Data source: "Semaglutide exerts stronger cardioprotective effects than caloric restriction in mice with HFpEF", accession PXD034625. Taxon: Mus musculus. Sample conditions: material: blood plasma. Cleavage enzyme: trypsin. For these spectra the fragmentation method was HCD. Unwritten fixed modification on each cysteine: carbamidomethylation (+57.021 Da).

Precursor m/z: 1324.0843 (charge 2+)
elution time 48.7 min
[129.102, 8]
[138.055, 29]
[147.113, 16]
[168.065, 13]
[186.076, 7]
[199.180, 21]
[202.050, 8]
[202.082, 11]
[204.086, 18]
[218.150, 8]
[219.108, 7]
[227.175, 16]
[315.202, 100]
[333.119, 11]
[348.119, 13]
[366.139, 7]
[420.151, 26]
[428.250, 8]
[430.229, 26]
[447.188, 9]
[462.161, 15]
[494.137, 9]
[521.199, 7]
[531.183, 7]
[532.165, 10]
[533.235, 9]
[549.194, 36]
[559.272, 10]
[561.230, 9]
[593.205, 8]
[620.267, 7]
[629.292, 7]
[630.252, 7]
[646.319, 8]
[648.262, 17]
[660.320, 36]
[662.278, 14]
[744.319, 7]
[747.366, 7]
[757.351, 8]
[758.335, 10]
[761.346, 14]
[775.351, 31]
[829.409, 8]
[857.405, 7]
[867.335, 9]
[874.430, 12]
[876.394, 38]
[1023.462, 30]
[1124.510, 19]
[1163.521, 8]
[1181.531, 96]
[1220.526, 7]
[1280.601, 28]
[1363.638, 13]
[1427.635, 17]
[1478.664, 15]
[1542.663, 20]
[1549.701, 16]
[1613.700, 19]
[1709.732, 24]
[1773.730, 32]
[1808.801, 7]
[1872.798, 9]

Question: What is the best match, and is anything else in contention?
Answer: LLSNW[+31.9898]EVCADM[+15.9949]VGTFTDTEDPAK, 0.90

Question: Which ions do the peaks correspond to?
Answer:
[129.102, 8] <y1-H2O>
[138.055, 29] <none>
[147.113, 16] <y1>
[168.065, 13] <none>
[186.076, 7] <none>
[199.180, 21] <a2>
[202.050, 8] <none>
[202.082, 11] <internal-SN>
[204.086, 18] <none>
[218.150, 8] <y2>
[219.108, 7] <none>
[227.175, 16] <b2>
[315.202, 100] <y3>
[333.119, 11] <internal-NW[+31.9898]>
[348.119, 13] <internal-W[+31.9898]E>
[366.139, 7] <none>
[420.151, 26] <internal-SNW[+31.9898]>
[428.250, 8] <b4>
[430.229, 26] <y4>
[447.188, 9] <internal-W[+31.9898]EV>
[462.161, 15] <internal-NW[+31.9898]E>
[494.137, 9] <internal-CADM[+15.9949]>
[521.199, 7] <none>
[531.183, 7] <none>
[532.165, 10] <none>
[533.235, 9] <internal-LSNW[+31.9898]>
[549.194, 36] <internal-SNW[+31.9898]E>
[559.272, 10] <y5>
[561.230, 9] <internal-NW[+31.9898]EV>
[593.205, 8] <none>
[620.267, 7] <none>
[629.292, 7] <b5-NH3>
[630.252, 7] <none>
[646.319, 8] <b5>
[648.262, 17] <none>
[660.320, 36] <y6>
[662.278, 14] <none>
[744.319, 7] <none>
[747.366, 7] <none>
[757.351, 8] <b6-H2O>
[758.335, 10] <b6-NH3>
[761.346, 14] <none>
[775.351, 31] <none>
[829.409, 8] <none>
[857.405, 7] <b7-NH3>
[867.335, 9] <none>
[874.430, 12] <b7>
[876.394, 38] <y8>
[1023.462, 30] <y9>
[1124.510, 19] <y10>
[1163.521, 8] <y11-H2O>
[1181.531, 96] <y11>
[1220.526, 7] <b10>
[1280.601, 28] <y12>
[1363.638, 13] <y13-CH4SO>
[1427.635, 17] <y13>
[1478.664, 15] <y14-CH4SO>
[1542.663, 20] <y14>
[1549.701, 16] <y15-CH4SO>
[1613.700, 19] <y15>
[1709.732, 24] <y16-CH4SO>
[1773.730, 32] <y16>
[1808.801, 7] <y17-CH4SO>
[1872.798, 9] <b16>

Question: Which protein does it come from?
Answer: Retinol-binding protein 4 (Rbp4, Q00724), residues 81 to 103.